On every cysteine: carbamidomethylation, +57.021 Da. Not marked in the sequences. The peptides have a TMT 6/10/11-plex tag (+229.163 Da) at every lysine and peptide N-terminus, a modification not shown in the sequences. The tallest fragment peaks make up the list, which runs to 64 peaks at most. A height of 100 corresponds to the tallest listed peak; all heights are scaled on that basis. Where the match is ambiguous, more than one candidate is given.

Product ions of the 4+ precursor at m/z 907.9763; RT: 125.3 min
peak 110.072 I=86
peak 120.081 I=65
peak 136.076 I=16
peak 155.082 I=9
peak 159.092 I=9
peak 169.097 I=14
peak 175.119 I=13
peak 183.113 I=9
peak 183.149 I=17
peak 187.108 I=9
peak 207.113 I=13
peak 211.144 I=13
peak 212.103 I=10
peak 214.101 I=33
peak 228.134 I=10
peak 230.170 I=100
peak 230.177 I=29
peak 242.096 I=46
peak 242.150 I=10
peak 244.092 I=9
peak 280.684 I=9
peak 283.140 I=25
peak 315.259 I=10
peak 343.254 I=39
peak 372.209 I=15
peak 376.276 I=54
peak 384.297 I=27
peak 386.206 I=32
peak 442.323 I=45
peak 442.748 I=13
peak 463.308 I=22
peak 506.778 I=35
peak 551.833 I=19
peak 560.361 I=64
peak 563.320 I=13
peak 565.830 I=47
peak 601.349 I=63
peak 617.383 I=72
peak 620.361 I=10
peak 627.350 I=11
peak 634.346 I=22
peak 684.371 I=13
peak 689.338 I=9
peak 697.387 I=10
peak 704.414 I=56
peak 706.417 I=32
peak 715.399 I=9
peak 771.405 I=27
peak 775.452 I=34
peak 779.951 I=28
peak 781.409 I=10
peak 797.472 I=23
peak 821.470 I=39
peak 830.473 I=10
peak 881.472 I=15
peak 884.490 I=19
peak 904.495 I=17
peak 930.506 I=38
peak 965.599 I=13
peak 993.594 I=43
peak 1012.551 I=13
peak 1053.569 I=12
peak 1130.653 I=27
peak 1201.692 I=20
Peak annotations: 230.170 (intact tag), 110.072 (immonium H), 617.383 (y4), 120.081 (immonium F), 560.361 (y3), 601.349 (b10++), 704.414 (y5), 376.276 (y1), 565.830 (b9++), 442.323 (b2), 993.594 (b8), 343.254 (b1), 821.470 (b14-H2O++), 930.506 (b16-H2O++), 775.452 (y6), 706.417 (b12++), 779.951 (b13++), 1130.653 (b9), 797.472 (b6), 463.308 (y2), 1201.692 (b10), 904.495 (y7), 183.149 (internal-PI-CO), 169.097 (internal-VS[Dehydrated]), 965.599 (a8), 211.144 (internal-PI), 1053.569 (b18++), 830.473 (b14++), 315.259 (a1), 280.684 (y3++), 155.082 (internal-GP), 187.108 (internal-SV)
Best hit: LVS[Dehydrated]QTGPVHAPIFTMSVEVDGNSFEASGPSK
Posterior probability: 0.65
Alternatives: LVSQT[Dehydrated]GPVHAPIFTMSVEVDGNSFEASGPSK (0.20)
Same sequence; the site is what is uncertain.
Species: Homo sapiens | Measured neutral mass: 3627.876 Da

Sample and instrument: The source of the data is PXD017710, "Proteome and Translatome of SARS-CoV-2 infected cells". Organism(s): Homo sapiens. Experimental condition: run type: fraction series; material: cells; fraction: 7. The enzyme used for digestion was trypsin. How were the spectra acquired? On Q Exactive HF, using HCD.